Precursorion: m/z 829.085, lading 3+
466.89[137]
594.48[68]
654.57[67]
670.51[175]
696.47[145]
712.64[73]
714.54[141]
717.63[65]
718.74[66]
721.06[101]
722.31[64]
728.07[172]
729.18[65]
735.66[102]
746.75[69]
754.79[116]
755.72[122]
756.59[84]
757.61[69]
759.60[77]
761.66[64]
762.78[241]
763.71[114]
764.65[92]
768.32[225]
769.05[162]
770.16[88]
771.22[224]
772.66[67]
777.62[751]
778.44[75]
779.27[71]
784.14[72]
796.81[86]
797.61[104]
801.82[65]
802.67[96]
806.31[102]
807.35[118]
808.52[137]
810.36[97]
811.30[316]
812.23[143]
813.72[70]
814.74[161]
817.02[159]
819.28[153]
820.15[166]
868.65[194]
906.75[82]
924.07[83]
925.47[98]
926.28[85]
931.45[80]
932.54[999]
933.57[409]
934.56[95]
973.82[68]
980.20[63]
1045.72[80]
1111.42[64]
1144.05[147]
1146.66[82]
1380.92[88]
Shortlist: {"FYNDKESKVEVTIPM[+15.9949]TDLALR": 0.90}
PTMs: oxidation on M15; Matched intensity: 37%; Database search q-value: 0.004; Residues whose order the peaks leave open: F1-D4, K5-S7, K8-V9, E10-V11, P14-L20
Interpreted peaks: y8 at 932.54, y8 2+ at 466.89, y9 at 1045.72, y10 at 1146.66, y14 2+ at 801.82, y17 2+ at 973.82, b9 at 1111.42, b11 2+ at 670.51, b12 2+ at 721.06, b13 2+ at 777.62, b20 3+ at 771.22, b14-H2O 2+ at 817.02, y8 iso1 at 933.57

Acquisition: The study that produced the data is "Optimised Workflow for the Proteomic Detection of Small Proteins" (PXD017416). In terms of species, the sample is from Bacillus subtilis subsp. subtilis str. 168. Recorded for this sample: strain: 168 trp+; material: cells (intracellular proteins); extract: Arg-C digest; method: LTQ Orbitrap Elite, CID. Fragmentation | CID. Fragment m/z values are accurate only to about 0.5.